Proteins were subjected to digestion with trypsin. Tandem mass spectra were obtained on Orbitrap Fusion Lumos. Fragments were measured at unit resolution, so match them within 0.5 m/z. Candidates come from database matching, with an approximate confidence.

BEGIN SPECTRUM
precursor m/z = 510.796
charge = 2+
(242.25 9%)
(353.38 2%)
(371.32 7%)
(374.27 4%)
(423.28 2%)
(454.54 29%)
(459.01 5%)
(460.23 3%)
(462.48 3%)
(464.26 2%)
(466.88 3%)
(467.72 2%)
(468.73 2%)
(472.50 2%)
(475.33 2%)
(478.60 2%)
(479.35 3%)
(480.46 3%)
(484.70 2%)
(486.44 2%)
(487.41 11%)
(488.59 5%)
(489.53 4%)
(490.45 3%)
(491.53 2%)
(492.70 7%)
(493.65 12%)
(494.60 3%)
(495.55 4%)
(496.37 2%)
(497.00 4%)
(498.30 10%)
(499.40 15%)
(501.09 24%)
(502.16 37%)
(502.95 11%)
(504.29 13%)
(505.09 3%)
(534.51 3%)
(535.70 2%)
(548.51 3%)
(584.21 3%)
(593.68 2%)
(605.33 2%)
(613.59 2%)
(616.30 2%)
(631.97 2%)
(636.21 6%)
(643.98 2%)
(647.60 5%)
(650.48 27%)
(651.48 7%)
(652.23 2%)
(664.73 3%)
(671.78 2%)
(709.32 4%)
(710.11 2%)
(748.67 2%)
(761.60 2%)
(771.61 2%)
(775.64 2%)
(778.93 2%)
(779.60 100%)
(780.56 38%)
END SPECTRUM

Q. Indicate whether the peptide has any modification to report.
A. No modifications to list.

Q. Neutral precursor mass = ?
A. The value is 1019.577 Da, the product of (m/z − 1.00728) and 2.

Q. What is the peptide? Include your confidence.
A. LKEYIQAR (firm)

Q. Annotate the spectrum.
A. 374.27 y3 +QAR | 487.41 y4 +I | 650.48 y5 +Y | 779.60 y6 +E | 454.54 y7^2 +K | 242.25 b2 +LK | 371.32 b3 +E | 534.51 b4 +Y | 647.60 b5 +I | 775.64 b6 +Q | 502.16 parent-H2O^2 | 651.48 y5 isotope | 780.56 y6 isotope

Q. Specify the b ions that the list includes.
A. b2, b3, b4, b5 and b6.

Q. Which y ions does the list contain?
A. y3, y4, y5, y6 and y7.